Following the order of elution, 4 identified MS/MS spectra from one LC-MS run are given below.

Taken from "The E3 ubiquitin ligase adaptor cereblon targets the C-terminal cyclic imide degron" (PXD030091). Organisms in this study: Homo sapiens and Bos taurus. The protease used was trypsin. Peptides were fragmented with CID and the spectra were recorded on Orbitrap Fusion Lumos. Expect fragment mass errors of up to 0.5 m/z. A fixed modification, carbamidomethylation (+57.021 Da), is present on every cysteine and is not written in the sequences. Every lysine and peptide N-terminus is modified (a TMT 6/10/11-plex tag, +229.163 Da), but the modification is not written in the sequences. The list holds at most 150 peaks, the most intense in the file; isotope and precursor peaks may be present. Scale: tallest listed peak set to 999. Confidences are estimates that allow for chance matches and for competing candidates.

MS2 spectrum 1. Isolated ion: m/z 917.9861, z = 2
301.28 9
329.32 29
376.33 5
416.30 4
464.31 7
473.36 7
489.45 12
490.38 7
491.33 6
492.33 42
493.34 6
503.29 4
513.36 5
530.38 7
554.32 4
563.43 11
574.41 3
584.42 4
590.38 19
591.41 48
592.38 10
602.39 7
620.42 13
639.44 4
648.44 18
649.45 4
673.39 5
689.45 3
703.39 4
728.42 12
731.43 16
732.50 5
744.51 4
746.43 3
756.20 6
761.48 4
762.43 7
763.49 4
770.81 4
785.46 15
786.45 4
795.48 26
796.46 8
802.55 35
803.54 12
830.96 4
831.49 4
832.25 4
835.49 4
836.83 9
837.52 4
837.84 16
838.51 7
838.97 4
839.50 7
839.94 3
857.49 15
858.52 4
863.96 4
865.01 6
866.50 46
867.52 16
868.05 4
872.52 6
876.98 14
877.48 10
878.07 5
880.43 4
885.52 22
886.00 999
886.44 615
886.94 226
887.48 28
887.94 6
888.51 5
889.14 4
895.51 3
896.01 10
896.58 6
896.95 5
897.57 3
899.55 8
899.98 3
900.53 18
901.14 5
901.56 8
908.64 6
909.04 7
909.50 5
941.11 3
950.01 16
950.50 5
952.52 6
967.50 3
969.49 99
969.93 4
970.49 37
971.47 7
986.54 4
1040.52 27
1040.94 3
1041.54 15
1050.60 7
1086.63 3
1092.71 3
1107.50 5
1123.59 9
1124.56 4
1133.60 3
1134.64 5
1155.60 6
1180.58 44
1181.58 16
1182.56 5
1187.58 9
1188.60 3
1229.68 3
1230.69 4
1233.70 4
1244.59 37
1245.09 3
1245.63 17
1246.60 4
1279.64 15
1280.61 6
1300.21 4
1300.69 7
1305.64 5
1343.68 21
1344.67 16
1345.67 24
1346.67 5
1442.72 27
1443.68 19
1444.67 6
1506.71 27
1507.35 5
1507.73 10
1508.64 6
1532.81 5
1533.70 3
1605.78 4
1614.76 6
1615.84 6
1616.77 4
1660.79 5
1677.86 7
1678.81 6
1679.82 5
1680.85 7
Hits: {"VYVGM(ox)APSGPTGGLGAR": "90%"}
PTMs: oxidation on M5
Precursor mass error: -1.8 ppm
Observed mass: 1833.958 Da
Stretches of unproven order: G4-M5, P7-R17
Labelled peaks: {"969.49": "y11", "591.41": "b3", "866.50": "b6", "492.33": "b2", "1244.59": "y14", "329.32": "b1", "1040.52": "y12", "1506.71": "y16", "795.48": "b5", "1345.67": "b12-17", "1343.68": "y15", "867.52": "b6+i", "592.38": "b3+i", "796.46": "b5+i", "493.34": "b2+i", "1346.67": "b12-17+i"}

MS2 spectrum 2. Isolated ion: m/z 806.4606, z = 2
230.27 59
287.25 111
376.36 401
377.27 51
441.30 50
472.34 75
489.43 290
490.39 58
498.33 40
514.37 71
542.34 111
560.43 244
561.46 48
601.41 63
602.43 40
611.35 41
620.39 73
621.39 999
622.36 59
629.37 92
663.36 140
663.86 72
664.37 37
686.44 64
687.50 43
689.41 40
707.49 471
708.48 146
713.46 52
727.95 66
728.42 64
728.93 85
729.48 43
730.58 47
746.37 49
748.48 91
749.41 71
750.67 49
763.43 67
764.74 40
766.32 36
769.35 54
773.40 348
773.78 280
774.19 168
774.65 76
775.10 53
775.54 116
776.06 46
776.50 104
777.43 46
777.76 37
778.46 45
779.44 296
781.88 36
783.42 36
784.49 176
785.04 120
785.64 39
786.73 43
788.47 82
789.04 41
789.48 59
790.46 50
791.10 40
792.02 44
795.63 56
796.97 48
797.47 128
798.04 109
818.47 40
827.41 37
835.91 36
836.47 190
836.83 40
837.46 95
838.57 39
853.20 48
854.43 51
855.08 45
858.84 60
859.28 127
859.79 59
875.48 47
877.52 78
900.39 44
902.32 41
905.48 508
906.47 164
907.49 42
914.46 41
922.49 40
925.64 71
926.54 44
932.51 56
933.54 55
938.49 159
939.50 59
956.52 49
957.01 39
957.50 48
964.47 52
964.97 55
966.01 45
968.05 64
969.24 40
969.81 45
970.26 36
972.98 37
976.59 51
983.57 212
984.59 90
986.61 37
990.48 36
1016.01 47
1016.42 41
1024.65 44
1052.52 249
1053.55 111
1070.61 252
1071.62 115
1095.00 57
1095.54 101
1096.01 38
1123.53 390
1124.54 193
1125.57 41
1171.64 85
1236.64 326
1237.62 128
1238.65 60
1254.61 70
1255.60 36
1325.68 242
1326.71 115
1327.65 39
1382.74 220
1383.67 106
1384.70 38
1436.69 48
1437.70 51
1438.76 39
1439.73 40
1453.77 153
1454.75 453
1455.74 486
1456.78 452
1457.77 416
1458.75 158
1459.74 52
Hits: {"GPGTSFEFALK": "99%"}
PTMs: only the fixed ones
Precursor mass error: -0.5 ppm
From protein: Parkinson disease protein 7 homolog (PARK7, Q5E946)
Residues: 157-167
Observed mass: 1610.907 Da
Stretches of unproven order: P2-G3
Labelled peaks: {"905.48": "b7", "707.49": "y4", "376.36": "y1", "1123.53": "b9", "1236.64": "b10", "489.43": "y2", "1070.61": "y7", "1052.52": "b8", "560.43": "y3", "1325.68": "y10", "983.57": "y6", "1124.54": "b9+i", "836.47": "y5", "906.47": "b7+i", "708.48": "y4+i", "663.36": "y10(2+)", "1237.62": "b10+i", "797.47": "p-18(2+)", "1071.62": "y7+i", "1326.71": "y10+i", "542.34": "b4", "287.25": "b1", "1095.54": "a9", "629.37": "b5", "984.59": "y6+i", "1171.64": "y8", "472.34": "y2-17", "514.37": "a4", "490.39": "y2+i", "377.27": "y1+i", "441.30": "b3", "561.46": "y3+i", "611.35": "b5-18", "689.41": "y4-18", "818.47": "y5-18"}

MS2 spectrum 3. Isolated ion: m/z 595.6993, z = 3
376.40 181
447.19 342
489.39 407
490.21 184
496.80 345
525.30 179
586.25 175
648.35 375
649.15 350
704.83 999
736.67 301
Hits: {"FLITSTGALYIK": "90%"}
PTMs: only the fixed ones
Precursor mass error: -5.2 ppm
Observed mass: 1784.076 Da
Stretches of unproven order: F1-L2, I3-Y10
Labelled peaks: {"489.39": "y2", "648.35": "y10(2+)", "447.19": "b6(2+) or y6(2+)", "376.40": "y1"}

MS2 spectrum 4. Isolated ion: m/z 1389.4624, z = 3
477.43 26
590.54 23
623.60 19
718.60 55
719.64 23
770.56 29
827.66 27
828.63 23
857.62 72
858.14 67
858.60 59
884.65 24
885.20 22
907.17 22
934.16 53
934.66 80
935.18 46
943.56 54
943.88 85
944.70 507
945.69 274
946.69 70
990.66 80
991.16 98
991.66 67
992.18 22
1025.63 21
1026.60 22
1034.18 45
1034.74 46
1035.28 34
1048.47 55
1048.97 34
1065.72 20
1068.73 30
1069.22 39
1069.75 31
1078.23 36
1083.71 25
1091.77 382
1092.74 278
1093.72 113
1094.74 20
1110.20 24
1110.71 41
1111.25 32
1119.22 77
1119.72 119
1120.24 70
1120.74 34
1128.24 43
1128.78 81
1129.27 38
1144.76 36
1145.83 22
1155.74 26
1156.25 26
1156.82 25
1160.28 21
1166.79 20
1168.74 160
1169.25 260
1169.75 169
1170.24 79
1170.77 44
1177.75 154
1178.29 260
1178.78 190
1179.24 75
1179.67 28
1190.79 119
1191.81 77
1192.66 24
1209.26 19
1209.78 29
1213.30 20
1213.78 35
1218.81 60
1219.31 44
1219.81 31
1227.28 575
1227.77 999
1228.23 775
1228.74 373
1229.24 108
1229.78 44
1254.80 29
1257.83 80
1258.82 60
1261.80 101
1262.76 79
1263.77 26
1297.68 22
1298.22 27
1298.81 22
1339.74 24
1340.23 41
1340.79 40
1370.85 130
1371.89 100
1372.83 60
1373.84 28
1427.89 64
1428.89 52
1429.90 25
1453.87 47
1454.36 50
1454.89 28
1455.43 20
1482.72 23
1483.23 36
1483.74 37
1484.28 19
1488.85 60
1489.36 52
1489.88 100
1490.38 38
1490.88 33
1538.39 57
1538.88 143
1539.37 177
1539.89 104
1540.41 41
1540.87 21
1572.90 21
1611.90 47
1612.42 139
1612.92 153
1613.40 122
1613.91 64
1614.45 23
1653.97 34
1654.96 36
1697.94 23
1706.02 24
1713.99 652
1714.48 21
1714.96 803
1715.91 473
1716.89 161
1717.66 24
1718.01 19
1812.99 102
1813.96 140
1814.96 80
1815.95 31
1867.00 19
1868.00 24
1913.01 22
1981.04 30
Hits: {"IKQDSNLIGPEGGVLSSTVVPQVQAVFPEGALTK": "99%"}
PTMs: only the fixed ones
Precursor mass error: +1.1 ppm
Observed mass: 4165.365 Da
Stretches of unproven order: I1-D4, S5-N6, P10-E11, G13-L15, S16-T18, P21-Q24, P28-E29, G30-A31, T33-K34
Labelled peaks: {"1228.23": "y22(2+)", "1713.99": "y14", "1227.28": "b20(2+)", "944.70": "y7", "1091.77": "y8", "1092.74": "y8+i", "945.69": "y7+i", "1168.74": "b19-18(2+)", "1177.75": "b19(2+)", "1538.88": "b26(2+)", "1813.96": "y15+i", "1370.85": "b8", "1190.79": "y9", "1812.99": "y15", "1261.80": "y10", "1371.89": "b8+i", "943.88": "b4", "990.66": "b15(2+)", "1257.83": "b7", "1262.76": "y10+i", "1191.81": "y9+i", "1427.89": "b9", "1258.82": "b7+i", "718.60": "y5", "1428.89": "b9+i", "1128.24": "b18(2+)", "1144.76": "b6", "1654.96": "b11+i", "1653.97": "b11", "477.43": "y2", "590.54": "y3", "719.64": "y5+i", "1145.83": "b6+i"}